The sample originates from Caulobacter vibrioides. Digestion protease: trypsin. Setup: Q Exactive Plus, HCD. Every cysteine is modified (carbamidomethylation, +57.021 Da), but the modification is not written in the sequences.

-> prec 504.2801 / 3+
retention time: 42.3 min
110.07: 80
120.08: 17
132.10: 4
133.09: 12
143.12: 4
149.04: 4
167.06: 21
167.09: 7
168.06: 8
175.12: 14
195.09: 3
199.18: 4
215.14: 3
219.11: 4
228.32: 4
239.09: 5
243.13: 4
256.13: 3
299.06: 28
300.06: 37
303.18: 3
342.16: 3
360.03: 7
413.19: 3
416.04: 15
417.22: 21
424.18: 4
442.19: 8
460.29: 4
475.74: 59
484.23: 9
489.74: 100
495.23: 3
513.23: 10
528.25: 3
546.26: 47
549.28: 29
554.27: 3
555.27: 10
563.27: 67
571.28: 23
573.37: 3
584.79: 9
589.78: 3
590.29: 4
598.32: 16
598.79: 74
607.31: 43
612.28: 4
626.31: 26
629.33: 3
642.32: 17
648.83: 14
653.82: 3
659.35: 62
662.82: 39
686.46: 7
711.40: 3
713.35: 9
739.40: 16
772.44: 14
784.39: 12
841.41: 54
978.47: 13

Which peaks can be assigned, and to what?
175.12 -> y1 +R, 303.18 -> y2 +Q, 417.22 -> y3 +N, 546.26 -> y4 +E, 659.35 -> y5 +L, 772.44 -> y6 +I, 555.27 -> b6, 626.31 -> b7 +A, 739.40 -> b8 +L, 528.25 -> y4-H2O, 642.32 -> y5-NH3, 598.32 -> a7, 711.40 -> a8, 256.13 -> internal PAS, 442.19 -> internal PASAD, 513.23 -> internal PASADA

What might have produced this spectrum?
{"LPASADALILENQR": 0.99}